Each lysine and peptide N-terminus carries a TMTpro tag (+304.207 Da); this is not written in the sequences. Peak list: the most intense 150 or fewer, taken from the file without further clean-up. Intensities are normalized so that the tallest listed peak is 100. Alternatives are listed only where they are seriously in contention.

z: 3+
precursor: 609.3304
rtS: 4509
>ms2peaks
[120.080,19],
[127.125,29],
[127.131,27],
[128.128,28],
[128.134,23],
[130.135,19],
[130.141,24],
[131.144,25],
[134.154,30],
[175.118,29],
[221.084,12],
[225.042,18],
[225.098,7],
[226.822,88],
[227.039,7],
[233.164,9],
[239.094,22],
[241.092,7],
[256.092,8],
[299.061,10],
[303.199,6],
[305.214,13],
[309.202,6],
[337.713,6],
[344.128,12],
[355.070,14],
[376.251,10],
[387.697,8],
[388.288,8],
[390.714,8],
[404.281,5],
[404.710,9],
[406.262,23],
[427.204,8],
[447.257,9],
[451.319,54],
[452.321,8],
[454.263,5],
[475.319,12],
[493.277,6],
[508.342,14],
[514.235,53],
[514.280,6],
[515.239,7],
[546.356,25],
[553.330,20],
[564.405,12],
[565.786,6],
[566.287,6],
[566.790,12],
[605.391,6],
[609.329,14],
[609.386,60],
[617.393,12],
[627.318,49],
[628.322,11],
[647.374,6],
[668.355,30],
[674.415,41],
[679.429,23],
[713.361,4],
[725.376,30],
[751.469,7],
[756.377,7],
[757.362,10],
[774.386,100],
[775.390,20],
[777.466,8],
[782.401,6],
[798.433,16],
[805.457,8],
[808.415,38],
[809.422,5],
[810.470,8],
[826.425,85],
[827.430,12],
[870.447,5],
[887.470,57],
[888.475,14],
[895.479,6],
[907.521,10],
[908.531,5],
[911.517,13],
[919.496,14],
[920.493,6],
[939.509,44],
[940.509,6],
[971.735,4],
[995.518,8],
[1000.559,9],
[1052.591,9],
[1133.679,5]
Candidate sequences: {"TFN(deam)GTIIFISHDR": "99%"}
Elemental formula: C77[13C]7H129N19[15N]2O24
Monoisotopic mass: 1824.9695 Da
Explained intensity: 59%
Bond coverage: 11 of 12
Neutral mass: 1824.969 Da
Order taken from the database: H11-D12
Peak annotations: 175.118 (y1 +R), 427.204 (y3 +HD), 514.235 (y4 +S), 627.318 (y5 +I), 774.386 (y6 +F), 387.697 (y6++), 887.470 (y7 +I), 1000.559 (y8 +I), 406.262 (b1 +T), 553.330 (b2 +F), 668.355 (b3 +N(deam)), 725.376 (b4 +G), 826.425 (b5 +T), 939.509 (b6 +I), 1052.591 (b7 +I), 756.377 (y6-H2O), 757.362 (y6-NH3), 870.447 (y7-NH3), 808.415 (b5-H2O), 798.433 (a5), 911.517 (a6), 609.329 (parent+++), 225.098 (internal SH), 120.080 (Imm-F), 305.214 (intact tag), 127.125 (reporter), 127.131 (reporter), 128.128 (reporter), 128.134 (reporter), 130.135 (reporter), 130.141 (reporter), 131.144 (reporter), 134.154 (reporter), 515.239 (y4 iso1), 628.322 (y5 iso1), 775.390 (y6 iso1), 809.422 (b5-H2O iso1), 827.430 (b5 iso1), 888.475 (y7 iso1), 940.509 (b6 iso1)

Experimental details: Enzyme: trypsin. Analysis was carried out on Orbitrap Fusion Lumos.